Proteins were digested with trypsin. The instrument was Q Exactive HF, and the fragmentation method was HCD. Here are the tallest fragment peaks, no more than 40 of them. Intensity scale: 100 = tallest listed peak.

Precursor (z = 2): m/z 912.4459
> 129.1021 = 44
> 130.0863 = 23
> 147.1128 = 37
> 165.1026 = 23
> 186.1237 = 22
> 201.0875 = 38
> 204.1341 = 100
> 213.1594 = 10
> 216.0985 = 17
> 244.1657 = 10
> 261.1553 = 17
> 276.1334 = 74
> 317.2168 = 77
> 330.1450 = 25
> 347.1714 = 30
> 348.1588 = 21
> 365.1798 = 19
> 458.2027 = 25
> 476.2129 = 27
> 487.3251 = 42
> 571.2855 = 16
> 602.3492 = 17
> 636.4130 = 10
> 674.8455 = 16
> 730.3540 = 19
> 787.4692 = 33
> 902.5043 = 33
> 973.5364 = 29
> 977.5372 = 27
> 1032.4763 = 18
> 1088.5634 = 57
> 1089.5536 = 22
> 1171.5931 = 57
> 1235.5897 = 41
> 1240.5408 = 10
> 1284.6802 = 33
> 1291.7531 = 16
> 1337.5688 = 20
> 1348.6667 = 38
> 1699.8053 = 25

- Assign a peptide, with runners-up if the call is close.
  EAFQLM[+15.9949]DADK[+57.0215]DGIIGK (prob. 0.90)

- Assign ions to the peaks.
  - y1+ +K, 147.1128
- y2+ +G, 204.1341
- y3+ +I, 317.2168
- y5+ +GI, 487.3251
- y6+ +D, 602.3492
- y7+ +K[+57.0215], 787.4692
- y8+ +D, 902.5043
- y9+ +A, 973.5364
- y10+ +D, 1088.5634
- y11+ +M[+15.9949], 1235.5897
- y12+ +L, 1348.6667
- y12++, 674.8455
- b2+ +EA, 201.0875
- b3+ +F, 348.1588
- b4+ +Q, 476.2129
- b11+, 1337.5688
- y1-H2O+, 129.1021
- y1-NH3+, 130.0863
- y2-H2O+, 186.1237
- y11-CH4SO+, 1171.5931
- y12-CH4SO+, 1284.6802
- y13-NH3++, 730.3540
- b3-H2O+, 330.1450
- b4-H2O+, 458.2027
- b5-H2O+, 571.2855
- internal-FQ, 276.1334
- internal-AFQ, 347.1714

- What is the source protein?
  Myosin regulatory light chain 2 (Mlc2, P18432), residues 82 to 97.

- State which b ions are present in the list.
  b2, b3, b4 and b11.